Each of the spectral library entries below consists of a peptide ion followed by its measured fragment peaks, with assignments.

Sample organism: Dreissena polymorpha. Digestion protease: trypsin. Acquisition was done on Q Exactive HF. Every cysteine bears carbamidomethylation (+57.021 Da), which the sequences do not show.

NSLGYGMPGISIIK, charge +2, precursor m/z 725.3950
101.071 38
104.053 95 imm(M)
110.072 194
120.081 306
129.066 43
129.102 149 y1-H2O
130.086 117 y1-NH3
136.076 499 imm(Y)
147.113 191 y1
155.081 92 int PG
157.061 142
157.097 118
172.108 45
173.129 159 int SL-CO
174.088 287 a2
175.119 38
183.149 38
184.072 106 b2-H2O
187.144 43
199.071 77
201.124 159 int SL
202.082 513 b2
205.100 119
211.143 44
212.103 45
221.090 63 int GY
226.118 76
233.096 43
233.128 122
238.119 90
240.170 113
260.196 131 y2
261.122 98
268.165 123 int PGI
269.163 48
278.114 46 int GYG
279.144 120
280.130 37
297.156 282 b3-H2O
298.139 127 b3-NH3
302.116 80
315.167 344 b3
320.124 87
337.187 205
355.158 81 b4-NH3
355.199 88 int PGIS
372.188 111 b4
440.287 76
446.238 37
450.271 182
460.314 231 y4
468.286 175 int PGISI
581.364 97 int PGISII
616.359 37
684.370 40
727.322 38
727.471 999 y7
765.431 39
779.428 42
858.506 87 y8
915.535 328 y9
1078.595 122 y10
1104.606 110
1135.623 458 y11
Certainty: 99%

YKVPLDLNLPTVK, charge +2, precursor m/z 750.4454
110.072 46
120.081 189
129.102 999 y1-H2O
130.086 59 y1-NH3
136.076 274 imm(Y)
147.112 63 y1
159.091 62
169.097 25
175.087 23
175.119 112
181.096 61
183.149 202 int PL-CO
185.072 22
197.128 22 int VP
210.160 47
211.145 96 int PL
213.086 27
226.118 80
227.139 63
228.170 57 y2-H2O
231.097 50
246.181 25 y2
247.143 74
256.165 473
275.139 76 b2-NH3
280.165 45
292.165 649 b2
293.128 56
326.171 138 int PLD
338.148 73
339.202 48
357.209 51
366.143 47
373.223 185 b3-H2O
374.216 47
391.234 758 b3
423.186 49
426.268 59 y4-H2O
439.254 44 int PLDL
441.197 65
444.282 418 y4
462.741 55
463.233 51
471.745 24
472.249 25
525.303 20
536.269 90
538.303 20
553.297 113 int PLDLN
555.333 114 y10++
557.367 72 y5
590.315 62
638.390 83
649.352 61
666.379 194 int PLDLNL
671.406 75 y6
737.456 21
784.497 80 y7
857.473 122
899.517 129 y8
963.568 40
1012.595 73 y9
1109.656 793 y10
1208.723 140 y11
Certainty: 99%

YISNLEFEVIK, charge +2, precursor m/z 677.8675
101.071 14
110.072 49
119.050 21
120.081 61 imm(F)
129.102 80 y1-H2O
130.086 57 y1-NH3
133.043 11
136.076 999 imm(Y)
145.097 11
147.113 107 y1
159.091 43
173.129 11 int IS-CO
175.119 44
183.149 45
185.165 12
201.123 30 int IS
202.082 81 int SN
204.138 14
217.081 13
228.135 29 int NL
229.119 27 int EV
243.135 30 int LE
249.160 853 a2
260.197 73 y2
270.145 13
274.189 11
277.119 60 int EF
277.155 137 b2
288.203 92
304.947 13
315.166 71 int ISN
330.166 30
359.266 64 y3
364.189 14 b3
376.187 56 int FEV
388.151 30 int EFE-H2O
406.160 45 int EFE
427.184 23
444.210 52 int SNLE
487.221 13
488.310 52 y4
505.231 35 int EFEV
518.256 28
519.247 27 int LEFE
574.264 11
591.281 14
618.317 14
631.344 26
635.377 116 y5
685.287 14
702.307 24
703.302 29
720.318 68
746.403 11 y6-H2O
764.418 109 y6
802.366 35
817.419 67
819.395 41
877.496 58 y7
991.547 36 y8
1027.552 23
1061.548 33 y9-NH3
1078.577 318 y9
1191.670 14 y10
Certainty: 99%

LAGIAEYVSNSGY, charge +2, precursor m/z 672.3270
110.071 107
119.049 45
120.081 306
123.044 50
129.102 148
130.065 79
136.076 955 imm(Y)
143.118 194 int GI-CO
145.061 76 int SG
147.112 60
157.134 235 a2
165.054 360
171.112 76 int GI
173.129 72
174.087 48 int SN-CO
175.119 70
182.081 999 y1
184.071 57 int SN-H2O
185.128 284 b2
187.107 53 int VS
193.097 262
201.087 98 int AE
201.123 100
202.082 303 int SN
213.157 104
214.155 48 a3
235.143 79 int YV-CO
239.102 375 y2
242.150 472 b3
254.077 50
263.139 70 int YV
271.103 61 int SNS-H2O
280.129 45
289.114 133 int SNS
293.113 47 int EY
301.114 66
308.124 58 y3-H2O
313.187 158 int AGIA
314.170 57 int IAE
326.134 185 y3
327.238 227 a4
328.123 81
329.108 94
346.134 48 int SNSG
355.233 64 b4
364.150 202 int AEY
371.191 55 int GIAE
398.276 47
435.224 44
442.232 82
463.218 69 int AEYV
492.176 55
509.199 69 y5-H2O
510.185 49 y5-NH3
510.292 56
527.209 57 y5
527.318 49 a6
534.253 64
555.313 54 b6
591.264 47
605.289 124
704.359 86
718.379 80 b7
1118.574 59
Certainty: 99%